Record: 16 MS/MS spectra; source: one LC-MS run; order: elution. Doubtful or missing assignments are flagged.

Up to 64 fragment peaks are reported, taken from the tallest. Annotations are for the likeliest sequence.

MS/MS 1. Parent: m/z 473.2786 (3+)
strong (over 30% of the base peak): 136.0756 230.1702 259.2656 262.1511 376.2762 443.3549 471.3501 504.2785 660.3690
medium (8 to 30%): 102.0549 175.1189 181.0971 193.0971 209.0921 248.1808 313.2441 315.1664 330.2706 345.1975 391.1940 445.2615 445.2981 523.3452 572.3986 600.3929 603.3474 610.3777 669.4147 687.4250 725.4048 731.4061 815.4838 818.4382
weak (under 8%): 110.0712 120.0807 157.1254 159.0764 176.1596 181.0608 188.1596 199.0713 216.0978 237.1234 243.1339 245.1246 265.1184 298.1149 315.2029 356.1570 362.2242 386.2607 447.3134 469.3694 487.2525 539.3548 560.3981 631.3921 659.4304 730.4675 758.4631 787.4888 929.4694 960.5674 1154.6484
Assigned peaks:
y1 +R 175.1189
y2 +S 262.1511
y3 +E 391.1940
y4 +I 504.2785
y5 +V 603.3474
y6 +G 660.3690
y7 +A 731.4061
y8 +S 818.4382
b2 +K[TMT6plex]L 471.3501
b3 +E 600.3929
b4 +S 687.4250
b5 +A 758.4631
b6 +G 815.4838
y2-17 245.1246
y4-17 487.2525
y9-18 929.4694
b4-18 669.4147
a1 330.2706
a2 443.3549
a3 572.3986
a4 659.4304
a5 730.4675
a6 787.4888
internal SAG 216.0978
internal SAGV 315.1664
E immonium 102.0549
intact tag 230.1702
Leading candidate: K[TMT6plex]LESAGVIESR
Match probability: 0.99
Precursor mass error: +0.0 ppm
Source protein: Global transcriptional regulator CodY (codY, P39779)
Position in protein: 223-233
Residues the ladder does not order: K1-L2

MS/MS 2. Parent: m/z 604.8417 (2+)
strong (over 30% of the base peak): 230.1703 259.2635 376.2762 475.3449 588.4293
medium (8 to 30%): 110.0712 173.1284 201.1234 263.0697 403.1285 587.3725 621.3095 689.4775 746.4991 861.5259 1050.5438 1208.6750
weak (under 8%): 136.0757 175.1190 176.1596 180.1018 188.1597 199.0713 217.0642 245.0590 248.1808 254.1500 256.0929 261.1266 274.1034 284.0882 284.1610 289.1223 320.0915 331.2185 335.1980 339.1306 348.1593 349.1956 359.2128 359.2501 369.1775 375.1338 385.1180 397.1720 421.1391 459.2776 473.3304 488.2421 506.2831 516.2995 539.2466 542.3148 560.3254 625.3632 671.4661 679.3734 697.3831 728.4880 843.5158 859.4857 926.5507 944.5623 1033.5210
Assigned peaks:
y1 +K[TMT6plex] 376.2762
y2 +V 475.3449
y3 +I 588.4293
y4 +T 689.4775
y5 +G 746.4991
y6 +D 861.5259
b2 +SI 201.1234
b3 +M[Oxidation] 348.1593
y1-17 359.2501
y4-18 671.4661
y5-18 728.4880
y6-18 843.5158
y7-64 944.5623
b3-64 284.1610
a2 173.1284
precursor 1208.6750
internal DGT-18 256.0929
internal IM[Oxidation] 261.1266
internal M[Oxidation]D 263.0697
internal DGT 274.1034
internal M[Oxidation]DG 320.0915
internal M[Oxidation]DGT 421.1391
intact tag 230.1703
Leading candidate: SIM[Oxidation]DGTIVK[TMT6plex]
Match probability: 0.99
Precursor mass error: +0.3 ppm
Source protein: Putative efflux system component YhbJ (yhbJ, O31593)
Position in protein: 98-106
Residues the ladder does not order: S1-I2

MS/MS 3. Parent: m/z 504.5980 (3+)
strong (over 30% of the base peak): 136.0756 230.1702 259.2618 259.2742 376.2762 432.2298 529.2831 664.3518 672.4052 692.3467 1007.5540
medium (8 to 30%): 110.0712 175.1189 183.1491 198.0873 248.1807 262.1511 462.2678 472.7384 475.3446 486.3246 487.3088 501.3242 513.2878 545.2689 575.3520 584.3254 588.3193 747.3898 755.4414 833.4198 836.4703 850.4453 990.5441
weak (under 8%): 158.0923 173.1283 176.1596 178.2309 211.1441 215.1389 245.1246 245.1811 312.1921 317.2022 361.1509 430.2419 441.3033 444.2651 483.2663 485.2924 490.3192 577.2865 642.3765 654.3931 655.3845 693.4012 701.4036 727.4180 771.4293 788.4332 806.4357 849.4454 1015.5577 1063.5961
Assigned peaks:
y1 +R 175.1189
y4 +TSV 462.2678
y5 +L 575.3520
y6 +P 672.4052
b1 +[TMT6plex]-S 317.2022
b2 +D 432.2298
b3 +P 529.2831
b4 +Y 692.3467
y1-17 158.0923
y6-18 654.3931
y6-17 655.3845
y7-64 755.4414
y9-64 1015.5577
a4 664.3518
internal PLT 312.1921
Y immonium 136.0756
intact tag 230.1702
Leading candidate: [TMT6plex]-SDPYM[Oxidation]PLTSVR via the M+1 peak
Match probability: 0.95
Source protein: Probable metallo-hydrolase YflN (yflN, O34409)
Position in protein: 2-12
Residues the ladder does not order: T8-V10

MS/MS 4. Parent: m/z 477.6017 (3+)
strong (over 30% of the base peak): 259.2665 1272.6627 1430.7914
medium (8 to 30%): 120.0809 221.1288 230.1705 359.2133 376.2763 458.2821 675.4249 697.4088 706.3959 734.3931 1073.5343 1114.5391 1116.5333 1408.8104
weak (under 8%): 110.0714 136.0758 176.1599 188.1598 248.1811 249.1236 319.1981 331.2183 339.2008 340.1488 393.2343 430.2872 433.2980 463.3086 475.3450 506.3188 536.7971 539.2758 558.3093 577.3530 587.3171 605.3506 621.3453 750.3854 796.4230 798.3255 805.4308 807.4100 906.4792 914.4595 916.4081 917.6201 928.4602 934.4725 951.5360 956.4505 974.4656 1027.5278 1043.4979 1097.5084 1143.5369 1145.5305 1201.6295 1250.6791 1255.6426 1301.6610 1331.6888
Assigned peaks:
y1 +K[TMT6plex] 376.2763
y2 +V 475.3450
y4 +AE[Cation:Na] 697.4088
y7^2 +VFE 536.7971
b1 +[TMT6plex]-E 359.2133
b2 +V 458.2821
b3 +F 605.3506
b4 +E 734.3931
b5 +A 805.4308
b6 +E[Cation:Na] 956.4505
a1 331.2183
a2 430.2872
a3 577.3530
a4 706.3959
a6 928.4602
precursor 1430.7914
F immonium 120.0809
intact tag 230.1705
Leading candidate: [TMT6plex]-EVFEAEVK[TMT6plex] with a sodium ion in place of a proton (+21.982 Da); the site is not settled
Match probability: 0.90
Source protein: Small ribosomal subunit protein bS1 homolog (ypfD, P38494)
Position in protein: 103-110

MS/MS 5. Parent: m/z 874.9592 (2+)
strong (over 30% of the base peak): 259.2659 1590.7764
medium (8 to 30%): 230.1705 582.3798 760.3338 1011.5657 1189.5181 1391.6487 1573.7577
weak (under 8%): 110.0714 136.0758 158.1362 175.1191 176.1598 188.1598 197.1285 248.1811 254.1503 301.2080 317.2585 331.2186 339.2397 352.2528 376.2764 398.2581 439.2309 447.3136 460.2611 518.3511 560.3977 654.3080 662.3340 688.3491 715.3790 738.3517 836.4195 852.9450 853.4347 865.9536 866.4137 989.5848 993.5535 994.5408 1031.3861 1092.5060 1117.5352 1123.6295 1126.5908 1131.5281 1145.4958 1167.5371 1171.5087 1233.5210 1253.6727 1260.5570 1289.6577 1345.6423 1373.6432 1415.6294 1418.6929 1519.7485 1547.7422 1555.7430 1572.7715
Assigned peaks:
y1 +K[TMT6plex] 376.2764
y3 +AL 560.3977
y7 1011.5657
y8 +D 1126.5908
y9 +Y 1289.6577
y10 +E 1418.6929
b1 +[TMT6plex]-T 331.2186
b2 +E 460.2611
b4 +YD 738.3517
b5 +Q 866.4137
b8 +VSD[Cation:Na] 1189.5181
b9 +A 1260.5570
b10 +L 1373.6432
y7-18 993.5535
y7-17 994.5408
b8-18 1171.5087
a10 1345.6423
precursor-18^2 865.9536
Y immonium 136.0758
intact tag 230.1705
Leading candidate: [TMT6plex]-TEYDQVSDALK[TMT6plex] and a sodium ion in place of a proton (+21.982 Da), position not fixed by the fragments
Match probability: 0.90
Source protein: Stage IV sporulation protein A (spoIVA, P35149)
Position in protein: 348-358

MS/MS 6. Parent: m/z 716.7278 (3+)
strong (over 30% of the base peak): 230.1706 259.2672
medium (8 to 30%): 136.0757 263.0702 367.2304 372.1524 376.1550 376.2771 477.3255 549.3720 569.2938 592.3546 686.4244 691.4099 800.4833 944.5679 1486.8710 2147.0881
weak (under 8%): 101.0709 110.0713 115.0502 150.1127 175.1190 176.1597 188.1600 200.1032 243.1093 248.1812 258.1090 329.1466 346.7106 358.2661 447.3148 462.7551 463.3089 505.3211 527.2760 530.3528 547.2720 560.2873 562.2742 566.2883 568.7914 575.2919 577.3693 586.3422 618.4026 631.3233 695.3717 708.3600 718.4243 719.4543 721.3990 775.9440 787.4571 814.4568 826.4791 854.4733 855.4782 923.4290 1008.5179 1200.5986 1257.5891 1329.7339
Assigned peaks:
y1 +K[TMT6plex] 376.2771
y2 +T 477.3255
y3 +N[Deamidated] 592.3546
y4 +E 721.3990
b1 +[TMT6plex]-H 367.2304
b3 +PI 577.3693
b4 +N 691.4099
b5 +Y 854.4733
y1-18 358.2661
a3 549.3720
a5 826.4791
H immonium 110.0713
Y immonium 136.0757
intact tag 230.1706
b5+i 855.4782
Leading candidate: [TMT6plex]-HPINYSEELLEN[Deamidated]TK[TMT6plex] via the M+2 peak
Match probability: 0.80

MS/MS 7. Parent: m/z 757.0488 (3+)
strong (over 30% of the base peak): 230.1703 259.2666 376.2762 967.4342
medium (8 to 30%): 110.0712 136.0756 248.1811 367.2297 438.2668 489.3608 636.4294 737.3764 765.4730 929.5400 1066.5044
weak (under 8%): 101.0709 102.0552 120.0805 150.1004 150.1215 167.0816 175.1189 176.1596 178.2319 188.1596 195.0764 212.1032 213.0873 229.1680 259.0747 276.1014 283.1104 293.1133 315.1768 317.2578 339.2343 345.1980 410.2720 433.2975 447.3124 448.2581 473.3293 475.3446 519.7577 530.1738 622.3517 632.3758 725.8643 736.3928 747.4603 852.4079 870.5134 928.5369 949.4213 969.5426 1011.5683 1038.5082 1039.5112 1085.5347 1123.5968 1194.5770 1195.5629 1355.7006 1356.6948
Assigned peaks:
y1 +K[TMT6plex] 376.2762
y2 +L 489.3608
y3 +F 636.4294
y4 +E 765.4730
y5 +Y 928.5369
b1 +[TMT6plex]-H 367.2297
b2 +A 438.2668
b4 +PS 622.3517
b5 +N[Deamidated] 737.3764
b6 +D 852.4079
b7 +D 967.4342
b8 +V 1066.5044
y4-18 747.4603
y6-64 1011.5683
b7-18 949.4213
a1 339.2343
a2 410.2720
a8 1038.5082
internal QM[Oxidation] 276.1014
internal YE 293.1133
internal PSN[Deamidated]DD 530.1738
Q immonium 101.0709
E immonium 102.0552
H immonium 110.0712
F immonium 120.0805
Y immonium 136.0756
intact tag 230.1703
Leading candidate: [TMT6plex]-HAPSN[Deamidated]DDVQM[Oxidation]YEFLK[TMT6plex]
Match probability: 0.98
Precursor mass error: +4.7 ppm
Source protein: Probable GTP-binding protein EngB (engB, P38424)
Position in protein: 117-131
Residues the ladder does not order: P3-S4, Q9-M10

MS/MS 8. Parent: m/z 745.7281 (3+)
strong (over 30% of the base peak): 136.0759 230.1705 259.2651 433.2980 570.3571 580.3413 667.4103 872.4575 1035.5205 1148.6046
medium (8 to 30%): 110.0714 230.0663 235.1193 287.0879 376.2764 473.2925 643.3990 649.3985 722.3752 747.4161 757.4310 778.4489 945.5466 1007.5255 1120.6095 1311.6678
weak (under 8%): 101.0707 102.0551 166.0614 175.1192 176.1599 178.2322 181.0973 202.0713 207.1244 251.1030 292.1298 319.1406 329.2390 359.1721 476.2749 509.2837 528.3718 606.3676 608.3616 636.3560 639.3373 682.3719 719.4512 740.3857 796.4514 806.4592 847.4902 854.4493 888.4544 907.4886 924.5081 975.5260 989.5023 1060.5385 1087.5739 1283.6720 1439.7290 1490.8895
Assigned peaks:
y1 +K[TMT6plex] 376.2764
y2 +G 433.2980
y3 +H 570.3571
y4 +P 667.4103
y5 +E 796.4514
y6 +Q 924.5081
y7 +Y 1087.5739
y9^2 +YL 682.3719
b4 757.4310
b5 +D 872.4575
b6 +Y 1035.5205
b7 +L 1148.6046
b8 +Y 1311.6678
b9 +Q 1439.7290
y4-18 649.3985
y5-18 778.4489
y6-17 907.4886
b5-18 854.4493
a6 1007.5255
a7 1120.6095
a8 1283.6720
internal PH-28 207.1244
internal PH 235.1193
internal YQ 292.1298
Q immonium 101.0707
E immonium 102.0551
H immonium 110.0714
Y immonium 136.0759
intact tag 230.1705
Leading candidate: [TMT6plex]-EGLK[Succinyl]DYLYQEPHGK[TMT6plex]
Match probability: 0.90
Precursor mass error: -0.0 ppm
Source protein: Spore coat protein G (cotG, P39801)
Position in protein: 19-32
Residues the ladder does not order: E1-K4

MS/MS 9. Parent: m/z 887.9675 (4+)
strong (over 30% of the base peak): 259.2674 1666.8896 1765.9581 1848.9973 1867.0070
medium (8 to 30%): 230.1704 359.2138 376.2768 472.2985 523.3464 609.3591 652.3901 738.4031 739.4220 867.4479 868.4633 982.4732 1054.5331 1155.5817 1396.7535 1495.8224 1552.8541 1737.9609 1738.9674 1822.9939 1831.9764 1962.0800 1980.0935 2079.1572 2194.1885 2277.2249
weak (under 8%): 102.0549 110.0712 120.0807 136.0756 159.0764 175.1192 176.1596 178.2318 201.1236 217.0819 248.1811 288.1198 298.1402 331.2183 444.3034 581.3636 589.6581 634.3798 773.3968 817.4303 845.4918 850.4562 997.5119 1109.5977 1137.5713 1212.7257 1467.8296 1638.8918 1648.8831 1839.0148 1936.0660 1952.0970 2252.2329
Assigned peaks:
y1 +K[TMT6plex] 376.2768
y2 +F 523.3464
y3 +E 652.3901
y4 +S 739.4220
y5 +E 868.4633
y6 +E 997.5119
y7 +G 1054.5331
y8 +T 1155.5817
b1 +[TMT6plex]-E 359.2138
b2 +I 472.2985
b3 +H 609.3591
b4 +E 738.4031
b5 +E 867.4479
b6 +N[Deamidated] 982.4732
b8 +GK[TMT6plex] 1396.7535
b9 +V 1495.8224
b10 +G 1552.8541
b11 +N 1666.8896
b12 +V 1765.9581
b13 +T 1867.0070
b14 +L 1980.0935
b15 +V 2079.1572
b16 +D 2194.1885
y3-18 634.3798
y5-18 850.4562
y8-18 1137.5713
b11-18 1648.8831
b13-18 1848.9973
b14-18 1962.0800
b17-18 2277.2249
a1 331.2183
a2 444.3034
a3 581.3636
a9 1467.8296
a11 1638.8918
a12 1737.9609
a13 1839.0148
a14 1952.0970
internal TG 159.0764
internal VT 201.1236
internal DT 217.0819
internal TGE 288.1198
E immonium 102.0549
H immonium 110.0712
F immonium 120.0807
intact tag 230.1704
a12+i 1738.9674
Leading candidate: [TMT6plex]-EIHEEN[Deamidated]GK[TMT6plex]VGNVTLVDTVTGEESEFK[TMT6plex]
Match probability: 0.99
Precursor mass error: -2.6 ppm
Source protein: Thioredoxin reductase (trxB, P80880)
Position in protein: 206-231
Residues the ladder does not order: G7-K8, T17-V18

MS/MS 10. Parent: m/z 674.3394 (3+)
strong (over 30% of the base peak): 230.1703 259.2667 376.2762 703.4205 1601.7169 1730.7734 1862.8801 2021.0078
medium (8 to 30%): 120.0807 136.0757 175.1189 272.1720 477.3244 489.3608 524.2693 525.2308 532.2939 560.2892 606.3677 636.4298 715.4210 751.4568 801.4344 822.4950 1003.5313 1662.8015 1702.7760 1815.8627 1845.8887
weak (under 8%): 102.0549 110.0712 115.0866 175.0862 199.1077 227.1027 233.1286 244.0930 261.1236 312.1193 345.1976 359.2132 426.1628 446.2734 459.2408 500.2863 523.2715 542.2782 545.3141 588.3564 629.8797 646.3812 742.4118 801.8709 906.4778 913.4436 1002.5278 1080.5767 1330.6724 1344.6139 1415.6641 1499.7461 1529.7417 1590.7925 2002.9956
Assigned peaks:
y1 +R 175.1189
y7 913.4436
y14 1662.8015
b1 +[TMT6plex]-E 359.2132
b3 +VS 545.3141
b5 +IG 715.4210
precursor 2021.0078
E immonium 102.0549
Y immonium 136.0757
intact tag 230.1703
Leading candidate: [TMT6plex]-EVSIGLEEYSPYLDR, carrying a sodium ion in place of a proton (+21.982 Da) at an undetermined site
Match probability: 0.25

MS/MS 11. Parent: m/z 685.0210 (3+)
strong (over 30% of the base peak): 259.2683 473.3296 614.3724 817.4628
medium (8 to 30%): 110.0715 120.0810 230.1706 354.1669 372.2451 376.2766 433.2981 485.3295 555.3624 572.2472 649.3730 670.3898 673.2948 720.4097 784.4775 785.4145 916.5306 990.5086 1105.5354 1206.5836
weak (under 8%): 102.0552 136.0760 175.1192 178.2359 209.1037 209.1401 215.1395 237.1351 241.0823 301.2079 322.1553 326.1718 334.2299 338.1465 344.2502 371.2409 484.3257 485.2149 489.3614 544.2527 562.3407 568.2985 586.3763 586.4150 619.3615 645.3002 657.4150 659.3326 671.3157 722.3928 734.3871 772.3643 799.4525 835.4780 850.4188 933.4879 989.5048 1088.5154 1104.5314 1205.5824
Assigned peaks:
y1 +R 175.1192
y2 +M[Oxidation] 322.1553
y5 +ALI 619.3615
y6 +D 734.3871
b1 +[TMT6plex]-A 301.2079
b2 +A 372.2451
b3 +L 485.3295
b4 +E 614.3724
b6 +AV 784.4775
y3-64 371.2409
y4-64 484.3257
y5-64 555.3624
y6-64 670.3898
y7-64 785.4145
y9-64 989.5048
y10-64 1104.5314
y11-64 1205.5824
a2 344.2502
a4 586.3763
E immonium 102.0552
F immonium 120.0810
intact tag 230.1706
Leading candidate: [TMT6plex]-AALEAVTN[Deamidated]GFDDALIM[Oxidation]R
Match probability: 0.90
Precursor mass error: +0.5 ppm
Source protein: Probable N-acetyl-LL-diaminopimelate aminotransferase (dapX, P16524)
Position in protein: 271-287
Residues the ladder does not order: A5-V6, T7-D11, A13-I15

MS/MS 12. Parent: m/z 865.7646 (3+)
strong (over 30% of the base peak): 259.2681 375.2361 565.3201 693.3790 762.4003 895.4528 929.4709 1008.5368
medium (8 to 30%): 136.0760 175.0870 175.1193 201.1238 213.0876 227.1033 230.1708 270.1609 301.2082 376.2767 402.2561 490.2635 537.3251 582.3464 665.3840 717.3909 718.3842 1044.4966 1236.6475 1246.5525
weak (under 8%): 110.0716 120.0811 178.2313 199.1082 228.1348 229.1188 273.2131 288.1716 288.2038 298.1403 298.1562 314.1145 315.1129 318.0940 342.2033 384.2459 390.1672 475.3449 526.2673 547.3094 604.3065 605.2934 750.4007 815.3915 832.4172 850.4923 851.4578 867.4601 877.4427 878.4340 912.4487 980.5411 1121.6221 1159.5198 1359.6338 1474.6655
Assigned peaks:
y1 +R 175.1193
y2 +L 288.2038
y3 +S 375.2361
y4 +D 490.2635
y5 +N 604.3065
y6 +L 717.3909
y7 +D 832.4172
y8 +P 929.4709
y9 +D 1044.4966
y10 +D 1159.5198
y11 +S 1246.5525
y12 +I 1359.6338
y13 +D 1474.6655
b1 +[TMT6plex]-A 301.2082
b2 +T 402.2561
b3 +Y 565.3201
b4 +Q 693.3790
b5 +W[Oxidation] 895.4528
b6 +L 1008.5368
b7 +I 1121.6221
b8 +D 1236.6475
y7-17 815.3915
y8-17 912.4487
b2-18 384.2459
b3-18 547.3094
b5-18 877.4427
b5-17 878.4340
a1 273.2131
a3 537.3251
a4 665.3840
a5 867.4601
a6 980.5411
internal IS 201.1238
internal DP 213.0876
internal LN 228.1348
internal ID 229.1188
internal SDD 318.0940
internal LID 342.2033
Y immonium 136.0760
intact tag 230.1708
Leading candidate: [TMT6plex]-ATYQW[Oxidation]LIDISDDPDLNDSLR
Match probability: 0.90
Precursor mass error: +0.6 ppm
Source protein: Protein CotJC (cotJC, Q45538)
Position in protein: 140-159
Residues the ladder does not order: none

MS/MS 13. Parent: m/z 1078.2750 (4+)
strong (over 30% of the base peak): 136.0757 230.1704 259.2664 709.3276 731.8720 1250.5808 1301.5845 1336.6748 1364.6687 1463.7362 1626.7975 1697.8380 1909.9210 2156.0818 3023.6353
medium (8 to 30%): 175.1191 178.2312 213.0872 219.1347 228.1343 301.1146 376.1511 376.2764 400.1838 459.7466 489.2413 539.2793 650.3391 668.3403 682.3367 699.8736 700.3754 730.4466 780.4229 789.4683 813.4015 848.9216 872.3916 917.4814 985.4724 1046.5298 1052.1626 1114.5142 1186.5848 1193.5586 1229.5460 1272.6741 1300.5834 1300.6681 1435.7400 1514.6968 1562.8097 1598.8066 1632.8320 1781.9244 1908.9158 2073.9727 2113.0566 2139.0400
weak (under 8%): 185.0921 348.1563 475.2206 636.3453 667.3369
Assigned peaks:
y1 +R 175.1191
y4 +NAE 489.2413
y6 +GY 709.3276
y7 +Y 872.3916
y8 +L 985.4724
y9 +E 1114.5142
y10 +D 1229.5460
y11 +A 1300.5834
y20 2139.0400
b3 +[TMT6plex]-HGD 539.2793
b4 +Q 667.3369
b5 +I 780.4229
b6 +H 917.4814
b7 +E 1046.5298
b8 +M[Oxidation] 1193.5586
b9 +G 1250.5808
b10^2 +I 682.3367
b11^2 +V 731.8720
b12^2 +Y 813.4015
b13^2 +A 848.9216
b15 +PD 1908.9158
b9-64 1186.5848
b13-64 1632.8320
internal GDQ 301.1146
internal PDY 376.1511
internal NVAD 400.1838
internal PDYV 475.2206
Y immonium 136.0757
intact tag 230.1704
b4+i 668.3403
y11+i 1301.5845
b15+i 1909.9210
Leading candidate: [TMT6plex]-HGDQIHEM[Oxidation]GIVYAPDYVIN[Deamidated]AGGVINVADELYGYNAER via the M+1 peak
Match probability: 0.45
Competing matches: [TMT6plex]-HGDQIHEM[Oxidation]GIVYAPDYVINAGGVIN[Deamidated]VADELYGYNAER via the M+1 peak [0.40]
Source protein: Leucine dehydrogenase (yqiT, P54531)
Position in protein: 269-305

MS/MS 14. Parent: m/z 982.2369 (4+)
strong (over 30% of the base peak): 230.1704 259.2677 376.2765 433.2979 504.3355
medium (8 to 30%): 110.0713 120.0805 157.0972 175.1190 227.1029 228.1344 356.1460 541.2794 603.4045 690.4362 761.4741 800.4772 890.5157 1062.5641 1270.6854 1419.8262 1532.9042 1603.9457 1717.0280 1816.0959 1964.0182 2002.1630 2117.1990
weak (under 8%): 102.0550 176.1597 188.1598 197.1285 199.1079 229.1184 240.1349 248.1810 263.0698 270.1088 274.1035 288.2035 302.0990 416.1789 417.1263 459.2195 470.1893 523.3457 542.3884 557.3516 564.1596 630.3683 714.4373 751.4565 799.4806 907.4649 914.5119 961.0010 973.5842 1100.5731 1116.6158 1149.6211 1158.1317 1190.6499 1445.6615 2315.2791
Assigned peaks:
y1 +K[TMT6plex] 376.2765
y2 +G 433.2979
y3 +A 504.3355
y4 +V 603.4045
y5 +S 690.4362
y6 +A 761.4741
y7 +E 890.5157
y9 +GD 1062.5641
y10 +K[TMT6plex] 1419.8262
y11 +L 1532.9042
y12 +A 1603.9457
y13 +L 1717.0280
y14 +V 1816.0959
y16 +GE 2002.1630
internal PE-28 199.1079
internal PE 227.1029
internal VAG 228.1344
internal EV 229.1184
internal GDE 302.0990
internal PEE 356.1460
internal PEEN 470.1893
internal ALK[TMT6plex] 542.3884
E immonium 102.0550
F immonium 120.0805
intact tag 230.1704
Leading candidate: [TMT6plex]-DC[Carbamidomethyl]GIPEENC[Carbamidomethyl]FIMDNGEVLALK[TMT6plex]GDEASVAGK[TMT6plex]
Match probability: 0.90
Precursor mass error: -8.4 ppm
Source protein: Ribonuclease J1 (rnjA, Q45493)
Position in protein: 405-434
Residues the ladder does not order: D1-N14, G15-E16, G22-D23

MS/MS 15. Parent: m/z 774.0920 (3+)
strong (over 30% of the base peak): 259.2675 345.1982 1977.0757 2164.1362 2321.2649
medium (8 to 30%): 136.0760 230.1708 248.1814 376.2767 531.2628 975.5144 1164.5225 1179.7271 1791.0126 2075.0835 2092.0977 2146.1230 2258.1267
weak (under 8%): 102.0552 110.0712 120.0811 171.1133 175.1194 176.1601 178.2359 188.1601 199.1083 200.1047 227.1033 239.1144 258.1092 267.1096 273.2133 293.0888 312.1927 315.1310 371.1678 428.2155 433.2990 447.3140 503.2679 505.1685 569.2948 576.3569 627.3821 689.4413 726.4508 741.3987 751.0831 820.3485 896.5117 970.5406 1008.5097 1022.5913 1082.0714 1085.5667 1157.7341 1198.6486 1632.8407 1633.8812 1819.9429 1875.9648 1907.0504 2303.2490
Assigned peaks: none
Leading candidate: no confident match

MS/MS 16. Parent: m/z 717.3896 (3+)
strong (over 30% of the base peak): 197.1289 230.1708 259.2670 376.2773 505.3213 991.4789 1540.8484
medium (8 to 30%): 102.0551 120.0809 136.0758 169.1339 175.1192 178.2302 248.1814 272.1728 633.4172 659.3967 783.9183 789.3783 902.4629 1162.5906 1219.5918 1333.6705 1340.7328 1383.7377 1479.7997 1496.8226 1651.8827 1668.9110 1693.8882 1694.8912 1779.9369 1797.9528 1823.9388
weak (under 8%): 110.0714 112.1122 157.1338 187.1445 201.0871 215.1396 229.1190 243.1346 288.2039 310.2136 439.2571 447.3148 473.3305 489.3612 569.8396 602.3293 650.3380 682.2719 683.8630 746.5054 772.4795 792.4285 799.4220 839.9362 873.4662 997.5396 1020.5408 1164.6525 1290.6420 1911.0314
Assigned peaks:
y1 +K[TMT6plex] 376.2773
y2 +P 473.3305
y4 +EG 659.3967
y5 +I 772.4795
y9 1164.6525
y14 1693.8882
E immonium 102.0551
intact tag 230.1708
y14+i 1694.8912
Leading candidate: [TMT6plex]-LNM[Oxidation]VPDAAEAVIEGPK[TMT6plex] + a sodium ion in place of a proton (+21.982 Da) (site open)
Match probability: 0.35

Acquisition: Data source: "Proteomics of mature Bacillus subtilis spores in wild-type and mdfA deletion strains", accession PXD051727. Source species: Bacillus subtilis PY79. Digestion enzyme: trypsin. Instrument of acquisition: Orbitrap Fusion.